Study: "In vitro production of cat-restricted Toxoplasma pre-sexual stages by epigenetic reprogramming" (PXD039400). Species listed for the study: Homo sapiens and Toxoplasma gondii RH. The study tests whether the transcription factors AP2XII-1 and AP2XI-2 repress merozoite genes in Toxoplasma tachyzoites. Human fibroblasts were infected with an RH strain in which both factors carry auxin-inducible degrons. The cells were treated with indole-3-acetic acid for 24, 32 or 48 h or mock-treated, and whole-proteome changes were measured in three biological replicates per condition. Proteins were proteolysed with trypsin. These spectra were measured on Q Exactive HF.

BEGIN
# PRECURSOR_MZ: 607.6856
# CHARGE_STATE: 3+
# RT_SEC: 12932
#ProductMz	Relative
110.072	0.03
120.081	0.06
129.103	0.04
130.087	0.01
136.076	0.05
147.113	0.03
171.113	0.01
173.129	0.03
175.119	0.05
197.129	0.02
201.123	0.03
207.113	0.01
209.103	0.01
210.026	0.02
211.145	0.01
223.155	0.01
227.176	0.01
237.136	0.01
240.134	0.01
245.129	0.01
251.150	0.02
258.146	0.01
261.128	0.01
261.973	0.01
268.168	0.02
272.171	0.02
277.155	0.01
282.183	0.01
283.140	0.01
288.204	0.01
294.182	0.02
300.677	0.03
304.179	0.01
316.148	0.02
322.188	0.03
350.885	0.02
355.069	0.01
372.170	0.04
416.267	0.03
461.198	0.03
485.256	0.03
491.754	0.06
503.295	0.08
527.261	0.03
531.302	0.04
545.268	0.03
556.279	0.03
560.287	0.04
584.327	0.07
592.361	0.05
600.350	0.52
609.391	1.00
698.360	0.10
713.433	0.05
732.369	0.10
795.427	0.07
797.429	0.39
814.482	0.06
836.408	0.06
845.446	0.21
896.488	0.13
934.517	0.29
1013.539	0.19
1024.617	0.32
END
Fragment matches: 175.119 (y1); 416.267 (y4); 503.295 (y5); 600.350 (y6); 300.677 (y6++); 713.433 (y7); 814.482 (y8); 1024.617 (y10); 698.360 (b7); 797.429 (b8); 485.256 (int AYLH); 110.072 (imm H); 136.076 (imm Y)
Plausible peptides:
#1 AAAAYLHVPLTLPSALGR - 90%
Mods: none; Theoretical neutral mass: 1820.0309 Da; Backbone bonds with an ion: 8 of 17; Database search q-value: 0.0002; Protein: AMP-dependent synthetase/ligase domain-containing protein (BN1205_044670, V5BCH6); Taxon: Toxoplasma gondii; Neutral mass: 1820.035 Da